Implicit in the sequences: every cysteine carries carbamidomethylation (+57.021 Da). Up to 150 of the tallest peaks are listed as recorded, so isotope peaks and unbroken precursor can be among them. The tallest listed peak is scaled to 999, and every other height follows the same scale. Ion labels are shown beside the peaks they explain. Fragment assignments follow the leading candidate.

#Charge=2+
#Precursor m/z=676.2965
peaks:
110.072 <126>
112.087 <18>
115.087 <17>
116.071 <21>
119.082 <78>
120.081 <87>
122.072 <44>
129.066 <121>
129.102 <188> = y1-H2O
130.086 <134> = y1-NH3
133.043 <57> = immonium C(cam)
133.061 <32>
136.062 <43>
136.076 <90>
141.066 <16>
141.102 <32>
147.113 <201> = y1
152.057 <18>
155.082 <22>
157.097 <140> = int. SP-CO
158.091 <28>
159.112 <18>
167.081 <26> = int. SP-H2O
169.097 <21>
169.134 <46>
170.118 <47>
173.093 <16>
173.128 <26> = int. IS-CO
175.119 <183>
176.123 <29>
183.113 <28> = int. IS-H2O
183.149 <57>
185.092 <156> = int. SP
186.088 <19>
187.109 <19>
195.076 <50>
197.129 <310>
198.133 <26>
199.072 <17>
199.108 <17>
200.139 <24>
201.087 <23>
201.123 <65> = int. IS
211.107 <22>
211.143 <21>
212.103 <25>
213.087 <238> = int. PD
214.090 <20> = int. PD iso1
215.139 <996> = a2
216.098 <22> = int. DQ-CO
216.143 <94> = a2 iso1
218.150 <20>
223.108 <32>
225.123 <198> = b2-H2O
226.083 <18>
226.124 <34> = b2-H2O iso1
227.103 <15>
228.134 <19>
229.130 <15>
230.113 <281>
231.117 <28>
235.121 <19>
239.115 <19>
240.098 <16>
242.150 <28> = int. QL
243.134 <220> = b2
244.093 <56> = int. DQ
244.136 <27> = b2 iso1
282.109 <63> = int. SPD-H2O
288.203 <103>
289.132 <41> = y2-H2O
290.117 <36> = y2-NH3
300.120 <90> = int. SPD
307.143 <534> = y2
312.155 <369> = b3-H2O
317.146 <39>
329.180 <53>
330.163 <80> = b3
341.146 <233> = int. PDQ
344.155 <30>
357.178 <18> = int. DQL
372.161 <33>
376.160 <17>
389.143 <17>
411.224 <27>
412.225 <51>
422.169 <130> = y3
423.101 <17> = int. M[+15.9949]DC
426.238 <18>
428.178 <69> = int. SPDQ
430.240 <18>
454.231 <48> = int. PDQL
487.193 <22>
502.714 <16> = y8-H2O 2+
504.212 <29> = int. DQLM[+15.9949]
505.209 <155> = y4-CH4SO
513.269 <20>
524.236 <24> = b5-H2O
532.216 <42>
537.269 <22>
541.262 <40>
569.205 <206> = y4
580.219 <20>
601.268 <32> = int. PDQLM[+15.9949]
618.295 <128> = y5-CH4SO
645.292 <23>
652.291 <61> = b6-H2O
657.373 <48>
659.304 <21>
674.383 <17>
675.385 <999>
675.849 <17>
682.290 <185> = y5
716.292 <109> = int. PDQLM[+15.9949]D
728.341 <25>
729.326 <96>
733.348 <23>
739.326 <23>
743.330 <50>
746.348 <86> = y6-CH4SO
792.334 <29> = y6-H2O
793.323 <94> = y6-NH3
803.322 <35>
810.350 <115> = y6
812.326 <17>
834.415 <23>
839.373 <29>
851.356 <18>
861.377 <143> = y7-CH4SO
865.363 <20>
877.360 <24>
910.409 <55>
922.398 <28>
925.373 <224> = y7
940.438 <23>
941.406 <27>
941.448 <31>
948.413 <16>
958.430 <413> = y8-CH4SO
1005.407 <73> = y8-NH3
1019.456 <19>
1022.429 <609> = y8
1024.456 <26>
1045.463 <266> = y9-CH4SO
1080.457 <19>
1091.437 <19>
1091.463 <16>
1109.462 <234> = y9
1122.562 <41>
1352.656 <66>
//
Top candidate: EISPDQLM[+15.9949]DCK
Reliability: almost certain
Molecular formula: C54H90N14O22S2
Calculated mass: 1350.5796 Da
Matched intensity: 63%
Observed mass: 1350.578 Da

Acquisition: Species listed for the study: Spodoptera frugiperda and Trichoplusia ni. Sample conditions: strain: Sf21; material: cells; extract: tryptic peptides, high pH reversed-phase prefractionated; method: MaxQuant Andromeda peak list, HCD FTMS. Peptides were produced with trypsin as the protease. Peaks come from MaxQuant's processed lists, in which most multiply charged fragments are given as 1+.